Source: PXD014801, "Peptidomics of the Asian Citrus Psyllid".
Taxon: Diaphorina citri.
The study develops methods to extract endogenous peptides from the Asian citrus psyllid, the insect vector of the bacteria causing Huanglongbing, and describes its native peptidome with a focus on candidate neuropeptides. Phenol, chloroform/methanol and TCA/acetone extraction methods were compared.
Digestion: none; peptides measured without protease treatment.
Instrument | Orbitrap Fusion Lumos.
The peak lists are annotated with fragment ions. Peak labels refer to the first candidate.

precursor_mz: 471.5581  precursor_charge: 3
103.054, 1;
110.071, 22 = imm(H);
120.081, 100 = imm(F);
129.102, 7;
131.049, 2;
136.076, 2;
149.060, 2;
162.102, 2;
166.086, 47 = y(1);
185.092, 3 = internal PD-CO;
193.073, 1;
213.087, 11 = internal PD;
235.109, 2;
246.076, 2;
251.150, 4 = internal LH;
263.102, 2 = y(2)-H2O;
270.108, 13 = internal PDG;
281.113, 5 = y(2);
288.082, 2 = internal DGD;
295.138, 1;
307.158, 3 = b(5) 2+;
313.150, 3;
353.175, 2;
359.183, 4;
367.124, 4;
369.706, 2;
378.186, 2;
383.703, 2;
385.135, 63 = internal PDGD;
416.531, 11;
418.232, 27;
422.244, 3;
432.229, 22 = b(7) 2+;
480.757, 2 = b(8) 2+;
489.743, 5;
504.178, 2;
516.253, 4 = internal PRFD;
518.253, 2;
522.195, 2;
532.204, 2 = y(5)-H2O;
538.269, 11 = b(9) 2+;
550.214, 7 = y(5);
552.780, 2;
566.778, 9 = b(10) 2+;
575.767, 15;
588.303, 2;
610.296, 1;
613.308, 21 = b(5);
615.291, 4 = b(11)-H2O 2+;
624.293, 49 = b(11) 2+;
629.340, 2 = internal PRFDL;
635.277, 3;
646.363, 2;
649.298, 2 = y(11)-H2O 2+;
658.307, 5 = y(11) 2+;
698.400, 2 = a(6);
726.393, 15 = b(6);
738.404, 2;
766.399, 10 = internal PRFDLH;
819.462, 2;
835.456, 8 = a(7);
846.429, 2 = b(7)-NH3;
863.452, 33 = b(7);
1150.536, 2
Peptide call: PPRFDLHPDGDF
Est. probability: 99%
Other possibilities: none found
PTMs: none; Molecular formula: C65H89N17O19; Monoisotopic mass: 1411.6521 Da; Backbone bonds with an ion: 8 of 11; From protein: Myosin heavy chain, muscle-like (LOC103512418, A0A3Q0IZQ4); Protein positions: 1217-1228; Observed mass: 1411.652 Da; Order not shown by the fragments: P2-D5